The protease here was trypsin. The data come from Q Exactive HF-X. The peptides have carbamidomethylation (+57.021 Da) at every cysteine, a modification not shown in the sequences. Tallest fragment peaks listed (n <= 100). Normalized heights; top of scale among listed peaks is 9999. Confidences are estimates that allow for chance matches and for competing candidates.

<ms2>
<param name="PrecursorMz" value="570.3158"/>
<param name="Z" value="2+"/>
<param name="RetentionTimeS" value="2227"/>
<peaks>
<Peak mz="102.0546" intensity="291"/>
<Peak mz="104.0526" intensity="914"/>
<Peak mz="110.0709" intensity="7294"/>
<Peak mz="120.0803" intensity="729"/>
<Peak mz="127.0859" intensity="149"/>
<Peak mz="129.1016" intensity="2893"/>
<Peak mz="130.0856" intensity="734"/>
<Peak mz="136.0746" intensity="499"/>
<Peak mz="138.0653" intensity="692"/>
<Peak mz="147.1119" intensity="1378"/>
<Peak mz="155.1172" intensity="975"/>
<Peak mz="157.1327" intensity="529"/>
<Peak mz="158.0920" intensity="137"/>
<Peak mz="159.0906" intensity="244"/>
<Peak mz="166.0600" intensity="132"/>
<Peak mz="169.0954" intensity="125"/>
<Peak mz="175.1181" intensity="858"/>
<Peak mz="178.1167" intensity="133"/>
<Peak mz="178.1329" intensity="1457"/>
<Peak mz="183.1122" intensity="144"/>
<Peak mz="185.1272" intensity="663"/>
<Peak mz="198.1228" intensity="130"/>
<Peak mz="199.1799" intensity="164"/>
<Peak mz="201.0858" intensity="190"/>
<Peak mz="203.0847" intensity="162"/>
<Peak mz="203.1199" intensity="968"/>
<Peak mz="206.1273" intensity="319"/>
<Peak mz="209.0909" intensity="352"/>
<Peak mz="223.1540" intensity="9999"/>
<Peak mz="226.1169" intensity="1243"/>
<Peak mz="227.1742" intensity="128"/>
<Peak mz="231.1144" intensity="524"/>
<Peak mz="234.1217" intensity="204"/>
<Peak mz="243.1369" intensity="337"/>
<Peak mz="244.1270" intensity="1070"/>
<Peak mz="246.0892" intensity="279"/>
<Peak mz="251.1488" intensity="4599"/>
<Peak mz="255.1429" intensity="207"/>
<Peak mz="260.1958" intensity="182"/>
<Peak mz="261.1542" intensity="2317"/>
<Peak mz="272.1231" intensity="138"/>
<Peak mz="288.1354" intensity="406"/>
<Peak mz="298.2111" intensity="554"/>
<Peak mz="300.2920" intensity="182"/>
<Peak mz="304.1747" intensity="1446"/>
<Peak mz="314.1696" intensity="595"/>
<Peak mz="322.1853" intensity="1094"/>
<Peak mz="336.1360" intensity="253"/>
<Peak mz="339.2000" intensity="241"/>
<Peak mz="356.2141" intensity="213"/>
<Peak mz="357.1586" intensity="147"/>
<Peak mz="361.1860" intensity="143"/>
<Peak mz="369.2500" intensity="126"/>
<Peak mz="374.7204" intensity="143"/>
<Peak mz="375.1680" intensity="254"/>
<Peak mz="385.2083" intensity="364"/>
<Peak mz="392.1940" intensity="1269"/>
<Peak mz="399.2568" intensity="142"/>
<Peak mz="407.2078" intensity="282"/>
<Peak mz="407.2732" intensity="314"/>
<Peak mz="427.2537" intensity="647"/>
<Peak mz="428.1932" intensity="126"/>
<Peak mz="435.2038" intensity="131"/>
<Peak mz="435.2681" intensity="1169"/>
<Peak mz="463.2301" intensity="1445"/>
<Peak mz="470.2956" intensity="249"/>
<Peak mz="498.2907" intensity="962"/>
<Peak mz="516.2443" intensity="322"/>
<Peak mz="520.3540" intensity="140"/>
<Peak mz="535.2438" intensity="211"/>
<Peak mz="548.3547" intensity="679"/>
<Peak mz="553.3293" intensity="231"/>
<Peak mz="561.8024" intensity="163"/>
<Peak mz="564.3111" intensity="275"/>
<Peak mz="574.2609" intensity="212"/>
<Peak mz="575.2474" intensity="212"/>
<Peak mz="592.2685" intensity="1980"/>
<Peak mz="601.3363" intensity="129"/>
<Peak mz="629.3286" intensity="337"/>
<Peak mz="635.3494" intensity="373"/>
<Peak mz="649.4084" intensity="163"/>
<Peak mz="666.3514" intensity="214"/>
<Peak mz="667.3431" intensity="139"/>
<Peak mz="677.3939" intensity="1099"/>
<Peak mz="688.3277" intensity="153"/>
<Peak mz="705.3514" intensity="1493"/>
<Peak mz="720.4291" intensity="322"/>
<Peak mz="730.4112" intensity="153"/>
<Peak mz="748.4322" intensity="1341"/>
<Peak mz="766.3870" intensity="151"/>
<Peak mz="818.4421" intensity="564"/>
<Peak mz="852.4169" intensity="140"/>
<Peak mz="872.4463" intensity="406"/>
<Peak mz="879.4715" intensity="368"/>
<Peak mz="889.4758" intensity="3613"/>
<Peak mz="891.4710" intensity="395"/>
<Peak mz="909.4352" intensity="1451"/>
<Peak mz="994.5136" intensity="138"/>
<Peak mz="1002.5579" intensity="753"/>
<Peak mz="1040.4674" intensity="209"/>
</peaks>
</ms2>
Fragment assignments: y1+ 147.1119, y2+ 261.1542, y3+ 392.1940, y4+ 463.2301, y5+ 592.2685, y6+ 705.3514, y7+ 818.4421, y8+ 889.4758, y9+ 1002.5579, b2+ 251.1488, b3+ 322.1853, b4+ 435.2681, b5+ 548.3547, b6+ 677.3939, b6++ 339.2000, b7+ 748.4322, b7++ 374.7204, b8+ 879.4715, y1-H2O+ 129.1016, y1-NH3+ 130.0856, y2-NH3+ 244.1270, y3-NH3+ 375.1680, y5-H2O+ 574.2609, y5-NH3+ 575.2474, y6-NH3+ 688.3277, y8-NH3+ 872.4463, b3-H2O+ 304.1747, a2+ 223.1540, a4+ 407.2732, a5+ 520.3540, parent-NH3++ 561.8024, internal-IA-CO 157.1327, internal-IA 185.1272, internal-LL-CO 199.1799, internal-EA 201.0858, internal-AM 203.0847, internal-LL 227.1742, internal-MN 246.0892, internal-IAL 298.2111, internal-LEA 314.1696, internal-LLE 356.2141, internal-ALLE 427.2537, E immonium 102.0546, M immonium 104.0526, H immonium 110.0709
Call: HIALLEAMNK
Chance of being right: 0.99
Precursor mass error: +0.2 ppm
Matched intensity: 74%
Stretches of unproven order: none